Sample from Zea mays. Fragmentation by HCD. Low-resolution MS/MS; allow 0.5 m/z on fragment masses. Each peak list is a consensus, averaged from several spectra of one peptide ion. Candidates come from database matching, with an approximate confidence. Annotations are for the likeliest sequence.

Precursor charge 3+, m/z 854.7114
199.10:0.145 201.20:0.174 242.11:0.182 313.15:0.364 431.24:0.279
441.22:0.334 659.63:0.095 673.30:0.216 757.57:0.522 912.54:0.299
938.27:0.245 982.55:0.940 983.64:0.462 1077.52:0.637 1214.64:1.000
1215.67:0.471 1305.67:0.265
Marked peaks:
m/z 199.10: b2-H2O+
m/z 313.15: b3-H2O+
m/z 431.24: a4+
m/z 441.22: b4-H2O+
m/z 659.63: y18+++
m/z 938.27: y17++
m/z 982.55: y9+
m/z 1077.52: b20++
m/z 1214.64: y11+
m/z 1215.67: y11+ isotope
ID: ESNQQTMSDLDVTMAEANTSHPR
Certainty: 60%
Next best: something else (prob. 40%)